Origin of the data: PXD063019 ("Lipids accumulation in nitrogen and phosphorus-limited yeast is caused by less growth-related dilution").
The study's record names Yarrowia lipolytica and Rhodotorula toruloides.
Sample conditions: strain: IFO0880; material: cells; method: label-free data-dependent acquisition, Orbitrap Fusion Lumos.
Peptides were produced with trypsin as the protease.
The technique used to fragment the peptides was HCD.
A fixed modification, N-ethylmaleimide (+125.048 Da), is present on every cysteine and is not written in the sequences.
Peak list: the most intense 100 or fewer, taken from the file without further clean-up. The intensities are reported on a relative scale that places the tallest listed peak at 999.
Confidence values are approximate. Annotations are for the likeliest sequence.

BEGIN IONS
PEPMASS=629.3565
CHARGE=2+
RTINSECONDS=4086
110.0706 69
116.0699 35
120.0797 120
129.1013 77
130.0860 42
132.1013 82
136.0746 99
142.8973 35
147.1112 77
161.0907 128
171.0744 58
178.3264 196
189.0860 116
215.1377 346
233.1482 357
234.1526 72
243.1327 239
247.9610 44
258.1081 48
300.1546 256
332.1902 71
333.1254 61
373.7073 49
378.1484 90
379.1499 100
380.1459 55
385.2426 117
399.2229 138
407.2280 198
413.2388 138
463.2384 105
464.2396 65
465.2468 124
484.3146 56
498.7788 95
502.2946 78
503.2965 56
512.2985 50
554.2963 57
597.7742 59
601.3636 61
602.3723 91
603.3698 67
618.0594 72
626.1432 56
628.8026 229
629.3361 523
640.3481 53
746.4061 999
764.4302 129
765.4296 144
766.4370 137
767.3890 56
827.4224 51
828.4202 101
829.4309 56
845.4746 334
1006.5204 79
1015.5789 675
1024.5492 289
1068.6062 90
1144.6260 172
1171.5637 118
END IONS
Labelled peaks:
y1 +K	147.1112
y3 +PY	407.2280
y6 +PLE	746.4061
y6++	373.7073
y7 +V	845.4746
y9 +GL	1015.5789
y10 +E	1144.6260
b2 +IE	243.1327
b3 +G	300.1546
b4 +L	413.2388
y1-H2O	129.1013
y1-NH3	130.0860
a2	215.1377
a4	385.2426
int EGLV	399.2229
immonium Y	136.0746
Matches:
#1 IEGLVPLEPYK (confident)
Chemical formula: C60H96N12O17
Bonds covered: 7 of 10
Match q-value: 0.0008
Neutral mass: 1256.698 Da